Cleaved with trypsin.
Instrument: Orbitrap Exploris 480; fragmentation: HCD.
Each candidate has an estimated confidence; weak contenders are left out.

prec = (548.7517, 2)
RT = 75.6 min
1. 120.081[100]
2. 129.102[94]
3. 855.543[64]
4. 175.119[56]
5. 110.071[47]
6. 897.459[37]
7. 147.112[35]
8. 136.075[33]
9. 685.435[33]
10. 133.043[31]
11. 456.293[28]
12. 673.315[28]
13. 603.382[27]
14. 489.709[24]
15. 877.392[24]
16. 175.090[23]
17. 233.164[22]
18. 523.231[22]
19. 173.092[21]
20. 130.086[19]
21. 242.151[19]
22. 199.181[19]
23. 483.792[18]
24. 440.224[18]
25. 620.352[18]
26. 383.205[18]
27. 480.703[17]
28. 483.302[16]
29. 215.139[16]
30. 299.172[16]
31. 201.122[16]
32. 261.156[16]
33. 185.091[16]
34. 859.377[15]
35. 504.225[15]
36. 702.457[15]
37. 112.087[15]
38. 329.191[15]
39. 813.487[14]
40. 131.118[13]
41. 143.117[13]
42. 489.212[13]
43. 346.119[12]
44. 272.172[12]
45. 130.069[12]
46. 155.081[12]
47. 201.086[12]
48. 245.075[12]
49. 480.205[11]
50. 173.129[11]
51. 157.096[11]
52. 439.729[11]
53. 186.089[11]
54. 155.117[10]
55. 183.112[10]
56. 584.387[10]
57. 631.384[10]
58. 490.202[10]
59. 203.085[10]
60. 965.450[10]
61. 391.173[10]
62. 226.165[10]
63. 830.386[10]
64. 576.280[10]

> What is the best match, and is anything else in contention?
MAEDELFNK
Estimated confidence: 99%

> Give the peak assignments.
imm(F) 120.081
y1-H2O+ 129.102
y1-NH3+ 130.086
y1+ 147.112
a2+ 175.090
b2+ 203.085
y2+ 261.156
y7-NH3+ 877.392
y8+ 965.450

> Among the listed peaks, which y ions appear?
y1, y2 and y8.

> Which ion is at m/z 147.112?
m/z 147.112 is due to y1+, that is, the last residue (K), charge 1+.

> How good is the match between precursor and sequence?
Calculated m/z 548.7526 implies an error of -1.7 ppm.

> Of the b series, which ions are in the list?
b2.